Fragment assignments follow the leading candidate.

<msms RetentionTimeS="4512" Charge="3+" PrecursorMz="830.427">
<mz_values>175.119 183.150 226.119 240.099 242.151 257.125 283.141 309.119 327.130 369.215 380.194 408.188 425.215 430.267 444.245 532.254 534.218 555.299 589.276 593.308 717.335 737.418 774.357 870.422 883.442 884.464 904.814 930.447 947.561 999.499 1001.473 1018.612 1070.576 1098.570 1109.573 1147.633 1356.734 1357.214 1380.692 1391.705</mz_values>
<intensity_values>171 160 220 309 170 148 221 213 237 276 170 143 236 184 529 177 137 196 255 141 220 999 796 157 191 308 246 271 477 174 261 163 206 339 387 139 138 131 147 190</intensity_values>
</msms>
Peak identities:
175.12: y1
884.46: y7
1109.57: y9
1391.71: y12
999.50: b9
1098.57: b10
1380.69: b13
1070.58: a10
Putative IDs:
1. GDFNIRAPQVPANPQFFSLSQR: 60%
Neutral mass: 2488.259 Da

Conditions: Taxon: Mus musculus. Conditions of this sample: material: nuclear extract; extract: GFP-trap immunoprecipitate. The peptides result from digestion with trypsin. Data were collected with HCD fragmentation on Q Exactive HF-X.